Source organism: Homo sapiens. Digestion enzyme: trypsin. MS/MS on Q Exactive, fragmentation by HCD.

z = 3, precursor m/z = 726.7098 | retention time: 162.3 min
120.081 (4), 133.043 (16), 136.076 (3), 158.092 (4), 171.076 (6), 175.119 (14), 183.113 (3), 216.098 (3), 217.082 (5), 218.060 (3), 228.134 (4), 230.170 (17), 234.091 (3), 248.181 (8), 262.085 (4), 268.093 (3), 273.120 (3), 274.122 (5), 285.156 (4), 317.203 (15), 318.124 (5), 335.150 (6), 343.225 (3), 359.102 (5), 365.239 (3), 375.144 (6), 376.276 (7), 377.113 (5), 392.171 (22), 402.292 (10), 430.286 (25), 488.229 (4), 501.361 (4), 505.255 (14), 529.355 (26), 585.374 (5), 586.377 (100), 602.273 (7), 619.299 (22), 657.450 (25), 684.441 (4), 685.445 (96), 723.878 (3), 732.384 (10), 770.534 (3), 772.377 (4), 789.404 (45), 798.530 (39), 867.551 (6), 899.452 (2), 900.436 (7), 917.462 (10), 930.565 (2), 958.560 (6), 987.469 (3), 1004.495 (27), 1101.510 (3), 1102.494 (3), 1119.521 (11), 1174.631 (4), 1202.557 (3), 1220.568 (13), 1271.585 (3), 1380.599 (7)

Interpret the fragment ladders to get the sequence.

In neutral form, the 3+ precursor at m/z 726.7098 has a mass of 2177.108 Da.

Reading from the C-terminal end, the y series starts at water plus a proton (19.018):
y1 175.119: +156.101 = R
y2 335.150: +160.031 = C(+57.02)
y3 392.171: +57.021 = G
y4 505.255: +113.084 = L/I
y5 619.299: +114.044 = N
y6 732.384: +113.085 = L/I
y7 789.404: +57.020 = G
y8 917.462: +128.058 = Q
y9 1004.495: +87.033 = S
y10 1119.521: +115.026 = D
y11 1220.568: +101.047 = T
y12 1380.599: +160.031 = C(+57.02)
Gap between the last y ion and the whole peptide (MH+): 797.52 = a stretch that the mass alone does not identify

b-ion series, N-terminus onward, starting at 1.007 (a proton):
b1 317.203: +316.196 = S with the terminal +229.16
b2 430.286: +113.083 = L/I
b3 529.355: +99.069 = V
b4 586.377: +57.022 = G
b5 685.445: +99.068 = V
b6 798.530: +113.085 = L/I
b7 958.560: +160.030 = C(+57.02)
b9 1174.631: +216.071 = perhaps D + T, or E + S (order unknown)

The sequence assigned to this spectrum is (+229.16)-SIVGVLC(+57.02)TDSQGLNLGC(+57.02)R, and its computed mass is 2177.114 Da. The masses do not tell L from I, so that choice is not read from the ladders.

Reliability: 99%
Peaks accounted for:
C(cam) immonium	133.043
y1-NH3	158.092
y1	175.119
int(SQ)	216.098
int(TD)	217.082
int(GC(+57.02))	218.060
int(LN)	228.134
cleaved tag	230.170
int(C(+57.02)T-CO)	234.091
int(C(+57.02)T)	262.085
int(SQG)	273.120
int(LC(+57.02))	274.122
int(GLN)	285.156
b1	317.203
y2-NH3	318.124
y2	335.150
int(C(+57.02)TD-H2O)	359.102
y3-NH3	375.144
int(C(+57.02)TD)	377.113
y3	392.171
a2	402.292
b2	430.286
y4-NH3	488.229
a3	501.361
y4	505.255
b3	529.355
b4	586.377
y5-NH3	602.273
y5	619.299
a5	657.450
b5	685.445
y6	732.384
a6	770.534
y7-NH3	772.377
y7	789.404
b6	798.530
y8-NH3	900.436
y8	917.462
a7	930.565
b7	958.560
y9-NH3	987.469
y9	1004.495
y10-H2O	1101.510
y10-NH3	1102.494
y10	1119.521
b9	1174.631
y11-H2O	1202.557
y11	1220.568
y12	1380.599